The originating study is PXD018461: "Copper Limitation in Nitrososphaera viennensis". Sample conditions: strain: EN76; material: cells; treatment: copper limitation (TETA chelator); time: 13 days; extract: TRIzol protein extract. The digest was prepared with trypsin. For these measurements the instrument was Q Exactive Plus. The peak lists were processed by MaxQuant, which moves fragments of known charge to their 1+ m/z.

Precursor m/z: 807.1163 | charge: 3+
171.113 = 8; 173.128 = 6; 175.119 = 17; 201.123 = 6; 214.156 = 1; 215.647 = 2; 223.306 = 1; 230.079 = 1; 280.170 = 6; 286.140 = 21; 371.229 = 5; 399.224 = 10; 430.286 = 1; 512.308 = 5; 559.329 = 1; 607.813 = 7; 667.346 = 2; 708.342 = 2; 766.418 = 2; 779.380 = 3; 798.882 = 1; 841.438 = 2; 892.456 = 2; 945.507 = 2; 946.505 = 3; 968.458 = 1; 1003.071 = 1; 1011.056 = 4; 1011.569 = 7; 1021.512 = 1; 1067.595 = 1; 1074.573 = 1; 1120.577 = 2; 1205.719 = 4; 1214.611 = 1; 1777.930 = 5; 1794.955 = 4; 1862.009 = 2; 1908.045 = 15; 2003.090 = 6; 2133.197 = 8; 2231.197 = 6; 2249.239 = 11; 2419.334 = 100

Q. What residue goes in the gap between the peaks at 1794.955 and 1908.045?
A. The gap amounts to 113.090; the matching residue is leucine or isoleucine (L/I) at residue mass 113.084.

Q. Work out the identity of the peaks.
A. 175.12 = y1 +R; 430.29 = y3 +VR; 215.65 = y3^2; 559.33 = y4 +E; 280.17 = y4^2; 1214.61 = y9; 607.81 = y9^2; 841.44 = y13^2; 1794.96 = y14 +L; 1908.05 = y15 +L; 1011.06 = y16^2 +L; 1067.60 = y17^2 +I; 2249.24 = y18 +D; 171.11 = b2 +AV; 286.14 = b3 +D; 399.22 = b4 +I; 512.31 = b5 +L; 1205.72 = b11; 1777.93 = y14-NH3; 945.51 = y15-H2O^2; 2003.09 = y16-H2O; 2231.20 = y18-H2O; 371.23 = a4; 2419.33 = precursor

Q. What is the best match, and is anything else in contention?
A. AVDILLLVRPDYTIYDEVRR - 99%

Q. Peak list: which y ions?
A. y1, y3, y4, y9, y13, y14, y15, y16, y17 and y18.

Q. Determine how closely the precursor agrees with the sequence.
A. From the calculated m/z, 807.1163, an error of 0.0 ppm follows.

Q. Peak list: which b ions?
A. b2, b3, b4, b5 and b11.